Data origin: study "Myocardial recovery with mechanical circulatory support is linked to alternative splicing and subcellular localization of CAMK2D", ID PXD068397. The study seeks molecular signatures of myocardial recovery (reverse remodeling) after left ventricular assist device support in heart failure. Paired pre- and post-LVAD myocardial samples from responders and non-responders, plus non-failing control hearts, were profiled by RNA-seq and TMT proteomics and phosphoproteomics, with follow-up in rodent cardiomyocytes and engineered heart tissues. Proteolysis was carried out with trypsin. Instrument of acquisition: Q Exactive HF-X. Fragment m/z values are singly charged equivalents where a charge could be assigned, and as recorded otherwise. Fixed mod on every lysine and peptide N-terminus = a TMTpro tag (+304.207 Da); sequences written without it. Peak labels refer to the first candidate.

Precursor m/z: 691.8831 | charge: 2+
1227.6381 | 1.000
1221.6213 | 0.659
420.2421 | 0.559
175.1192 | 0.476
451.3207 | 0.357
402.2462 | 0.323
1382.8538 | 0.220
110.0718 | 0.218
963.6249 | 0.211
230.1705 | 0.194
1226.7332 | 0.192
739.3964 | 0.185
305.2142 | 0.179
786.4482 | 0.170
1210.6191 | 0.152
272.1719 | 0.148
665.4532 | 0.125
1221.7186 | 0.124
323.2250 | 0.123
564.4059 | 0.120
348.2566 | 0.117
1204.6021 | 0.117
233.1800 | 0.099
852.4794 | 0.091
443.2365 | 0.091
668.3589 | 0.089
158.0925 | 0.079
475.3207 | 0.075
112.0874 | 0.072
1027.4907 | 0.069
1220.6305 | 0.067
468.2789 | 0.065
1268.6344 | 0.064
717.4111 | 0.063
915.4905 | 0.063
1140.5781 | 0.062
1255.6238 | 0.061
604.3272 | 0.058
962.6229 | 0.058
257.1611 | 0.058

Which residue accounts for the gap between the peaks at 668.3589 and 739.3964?
The gap equals 71.0375 and corresponds to alanine (A), which has a residue mass of 71.0371.

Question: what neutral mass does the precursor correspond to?
Result 1381.752 Da; calc: (m/z − 1.00728) × 2.

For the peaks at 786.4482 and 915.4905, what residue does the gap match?
Spacing 129.0423 -> glutamate (E), residue mass 129.0426.

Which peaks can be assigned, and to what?
ion	m/z
imm R-NH3	112.0874
y1-NH3+	158.0925
y1+	175.1192
y2-NH3+	257.1611
whole tag	305.2142
y4+	402.2462
b1+	468.2789
b3+	668.3589
b4+	739.3964
y8+	786.4482
b5+	852.4794
y9+	915.4905

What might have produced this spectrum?
* YEAALEGAVR, 0.99

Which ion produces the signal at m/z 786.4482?
The signal at m/z 786.4482 corresponds to y8+, namely the last 8 residues (AALEGAVR), charge 1+.

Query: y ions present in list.
y1, y4, y8 and y9.